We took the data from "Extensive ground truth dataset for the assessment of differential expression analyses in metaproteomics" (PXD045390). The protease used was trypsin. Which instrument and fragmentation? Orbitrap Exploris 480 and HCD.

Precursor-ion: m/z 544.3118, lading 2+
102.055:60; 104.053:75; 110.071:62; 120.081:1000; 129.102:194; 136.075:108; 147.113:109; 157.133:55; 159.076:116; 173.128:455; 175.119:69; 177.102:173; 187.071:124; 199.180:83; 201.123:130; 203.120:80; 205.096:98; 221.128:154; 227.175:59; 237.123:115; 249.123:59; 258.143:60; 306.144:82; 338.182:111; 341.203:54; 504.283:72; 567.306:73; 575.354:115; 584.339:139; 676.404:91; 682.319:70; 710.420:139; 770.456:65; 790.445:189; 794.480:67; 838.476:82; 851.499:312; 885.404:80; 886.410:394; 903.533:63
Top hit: KVENLPLGFA
ID confidence: 90%
Molecular formula: C51H82N12O14
Theoretical neutral mass: 1086.6073 Da
Share of listed intensity explained: 34%
Bond coverage: 4 of 9
Order not fixed by the main ion series: K1-L5, F9-A10
Fragment assignments: 237.123 (y2 +FA) | 504.283 (y5 +PLG) | 584.339 (b5) | 341.203 (b6++ +P) | 794.480 (b7 +L) | 851.499 (b8 +G) | 567.306 (b5-NH3) | 102.055 (imm E) | 120.081 (imm F)
Another precursor seems to contribute: DALNTPAFLK (2+, m/z 545.30): 147.113 (y1) | 187.071 (b2) | 575.354 (y5) | 676.404 (y6) | 790.445 (y7) | 903.533 (y8)